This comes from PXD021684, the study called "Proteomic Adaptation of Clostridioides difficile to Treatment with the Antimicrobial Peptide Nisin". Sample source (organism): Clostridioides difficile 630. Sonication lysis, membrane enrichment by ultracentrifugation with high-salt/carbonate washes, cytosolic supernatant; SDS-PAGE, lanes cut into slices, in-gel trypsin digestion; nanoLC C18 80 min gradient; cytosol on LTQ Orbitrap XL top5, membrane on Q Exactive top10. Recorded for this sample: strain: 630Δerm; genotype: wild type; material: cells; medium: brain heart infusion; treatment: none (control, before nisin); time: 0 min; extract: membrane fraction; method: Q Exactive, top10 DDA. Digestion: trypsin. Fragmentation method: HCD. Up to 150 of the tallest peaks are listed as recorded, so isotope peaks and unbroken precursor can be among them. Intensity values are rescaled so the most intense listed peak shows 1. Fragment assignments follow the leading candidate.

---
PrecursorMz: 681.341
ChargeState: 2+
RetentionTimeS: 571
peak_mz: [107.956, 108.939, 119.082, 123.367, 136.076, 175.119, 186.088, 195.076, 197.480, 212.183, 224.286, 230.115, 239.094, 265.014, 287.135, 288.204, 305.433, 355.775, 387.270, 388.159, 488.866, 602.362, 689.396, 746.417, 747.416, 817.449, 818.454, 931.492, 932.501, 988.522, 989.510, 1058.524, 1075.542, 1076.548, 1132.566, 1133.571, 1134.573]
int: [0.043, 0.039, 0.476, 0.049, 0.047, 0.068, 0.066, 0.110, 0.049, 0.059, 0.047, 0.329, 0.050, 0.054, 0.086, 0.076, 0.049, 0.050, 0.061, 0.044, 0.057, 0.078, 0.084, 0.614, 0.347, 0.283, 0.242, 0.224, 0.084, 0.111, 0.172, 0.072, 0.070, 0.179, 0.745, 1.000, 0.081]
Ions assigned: y1 = 175.119 | internal-QG = 186.088 | b2 = 230.115 | b3 = 287.135 | y2 = 288.204 | y3 = 387.270 | y5 = 602.362 | y6 = 689.396 | y7 = 746.417 | y7 isotope = 747.416 | y8 = 817.449 | y8 isotope = 818.454 | y9 = 931.492 | y9 isotope = 932.501 | y10 = 988.522 | y11-NH3 = 1058.524 | y11 = 1075.542 | y12 = 1132.566 | y12 isotope = 1133.571 | y12 2nd isotope = 1134.573
Ranked matches:
1) TQGSGNAGSTNVLR (99%)
Calculated mass: 1360.6695 Da
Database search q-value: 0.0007
From protein: Glycerol-3-phosphate acyltransferase (plsY, Q182W4)
Species: Clostridioides difficile
Measured neutral mass: 1360.667 Da